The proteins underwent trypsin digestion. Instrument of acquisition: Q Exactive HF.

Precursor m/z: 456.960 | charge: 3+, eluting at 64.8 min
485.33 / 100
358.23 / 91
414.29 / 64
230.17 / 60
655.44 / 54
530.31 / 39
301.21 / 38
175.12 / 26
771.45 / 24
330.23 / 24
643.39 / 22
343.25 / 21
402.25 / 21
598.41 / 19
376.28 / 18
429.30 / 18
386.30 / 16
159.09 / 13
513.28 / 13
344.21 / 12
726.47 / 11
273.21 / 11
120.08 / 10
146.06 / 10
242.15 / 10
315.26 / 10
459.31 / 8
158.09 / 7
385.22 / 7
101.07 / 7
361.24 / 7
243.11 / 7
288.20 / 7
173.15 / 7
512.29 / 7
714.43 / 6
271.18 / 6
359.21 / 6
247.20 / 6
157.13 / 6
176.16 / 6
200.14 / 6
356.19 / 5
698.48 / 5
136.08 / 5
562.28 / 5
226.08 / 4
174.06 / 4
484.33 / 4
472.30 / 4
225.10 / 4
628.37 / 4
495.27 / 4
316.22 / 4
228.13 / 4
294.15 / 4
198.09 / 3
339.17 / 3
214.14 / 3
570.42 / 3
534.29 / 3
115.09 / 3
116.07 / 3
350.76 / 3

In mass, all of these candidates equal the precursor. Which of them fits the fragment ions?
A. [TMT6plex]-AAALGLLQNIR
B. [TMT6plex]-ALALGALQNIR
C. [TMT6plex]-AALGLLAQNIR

Answer B: [TMT6plex]-ALALGALQNIR.

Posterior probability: 0.90
What each peak is: 485.33 b3; 414.29 b2; 230.17 cleaved tag; 655.44 b5; 530.31 y4; 301.21 b1; 175.12 y1; 771.45 y7; 643.39 y5; 402.25 y3; 598.41 b4; 386.30 a2; 513.28 y4-NH3; 726.47 b6; 273.21 a1; 242.15 internal LQ; 158.09 y1-NH3; 385.22 y3-NH3; 101.07 immonium Q; 243.11 internal QN; 288.20 y2; 512.29 y4-H2O; 714.43 y6; 271.18 y2-NH3; 200.14 internal NI-CO; 356.19 internal LQN; 698.48 a6; 228.13 internal NI; 570.42 a4